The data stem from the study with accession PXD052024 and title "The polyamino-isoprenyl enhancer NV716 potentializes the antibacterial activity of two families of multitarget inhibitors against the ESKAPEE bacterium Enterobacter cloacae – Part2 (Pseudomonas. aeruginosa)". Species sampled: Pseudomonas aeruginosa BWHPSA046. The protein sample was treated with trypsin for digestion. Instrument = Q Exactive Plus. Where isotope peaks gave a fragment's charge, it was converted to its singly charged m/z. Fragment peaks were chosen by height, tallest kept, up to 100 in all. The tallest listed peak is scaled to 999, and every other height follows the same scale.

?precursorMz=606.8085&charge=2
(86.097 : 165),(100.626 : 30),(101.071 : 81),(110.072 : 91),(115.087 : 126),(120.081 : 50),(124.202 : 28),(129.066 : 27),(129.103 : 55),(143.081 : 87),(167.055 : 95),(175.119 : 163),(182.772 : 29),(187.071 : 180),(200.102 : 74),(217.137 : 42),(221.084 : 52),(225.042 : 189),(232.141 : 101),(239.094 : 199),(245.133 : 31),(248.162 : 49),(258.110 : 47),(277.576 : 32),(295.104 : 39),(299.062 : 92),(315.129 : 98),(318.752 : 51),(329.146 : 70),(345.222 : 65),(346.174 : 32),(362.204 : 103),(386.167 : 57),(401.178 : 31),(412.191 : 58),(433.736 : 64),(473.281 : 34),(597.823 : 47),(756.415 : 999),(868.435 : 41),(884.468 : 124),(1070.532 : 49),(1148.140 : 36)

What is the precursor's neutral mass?
Using (m/z − 1.00728) × 2, the mass is 1211.602 Da.

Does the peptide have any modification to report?
No, nothing to report.

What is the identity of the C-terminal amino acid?
R, arginine.

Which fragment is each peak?
86.10 = Imm-L/I, 101.07 = Imm-Q, 115.09 = a2, 129.07 = internal-AG, 143.08 = b2, 175.12 = y1, 187.07 = internal-GE, 200.10 = b3, 232.14 = y2, 258.11 = internal-EQ, 315.13 = internal-GEQ, 329.15 = b4, 345.22 = y3, 386.17 = internal-AGEQ, 473.28 = y4, 756.42 = y6, 884.47 = y7, 1070.53 = y9

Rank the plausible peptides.
* AAGEQPWQIGR [very high]